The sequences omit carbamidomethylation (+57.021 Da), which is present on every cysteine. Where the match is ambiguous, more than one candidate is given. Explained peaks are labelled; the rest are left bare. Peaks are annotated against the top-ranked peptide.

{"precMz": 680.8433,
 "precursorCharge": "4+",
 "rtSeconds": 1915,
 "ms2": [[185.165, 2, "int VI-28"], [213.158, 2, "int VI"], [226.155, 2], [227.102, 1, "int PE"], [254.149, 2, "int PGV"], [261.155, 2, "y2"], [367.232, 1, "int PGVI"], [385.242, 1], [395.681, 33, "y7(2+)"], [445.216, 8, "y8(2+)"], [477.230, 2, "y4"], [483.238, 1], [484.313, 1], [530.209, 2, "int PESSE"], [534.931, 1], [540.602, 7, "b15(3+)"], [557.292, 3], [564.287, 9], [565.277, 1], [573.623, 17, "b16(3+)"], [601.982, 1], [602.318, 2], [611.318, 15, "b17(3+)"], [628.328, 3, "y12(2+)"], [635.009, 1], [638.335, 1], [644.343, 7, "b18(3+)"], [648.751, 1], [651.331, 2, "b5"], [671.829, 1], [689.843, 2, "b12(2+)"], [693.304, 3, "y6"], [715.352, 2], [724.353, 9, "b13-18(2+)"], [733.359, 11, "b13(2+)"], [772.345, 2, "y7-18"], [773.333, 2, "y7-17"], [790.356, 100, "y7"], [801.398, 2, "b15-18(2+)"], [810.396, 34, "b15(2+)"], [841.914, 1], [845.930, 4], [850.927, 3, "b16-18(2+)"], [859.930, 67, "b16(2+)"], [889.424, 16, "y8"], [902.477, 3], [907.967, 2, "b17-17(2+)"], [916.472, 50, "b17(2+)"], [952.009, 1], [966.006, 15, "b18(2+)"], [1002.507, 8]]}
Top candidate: KHRNDHLTSTTSSPGVIVPESSENK
How sure: confident
Calculated mass: 2719.3525 Da
Protein match: Geminin (GMNN, O75496)
Position in protein: 52-76
Order not fixed by the main ion series: K1-D5, H6-S12, P14-G15, E20-S21, S22-E23, N24-K25

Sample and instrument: The material is from Homo sapiens. The digest was prepared with trypsin. Fragmentation method: HCD.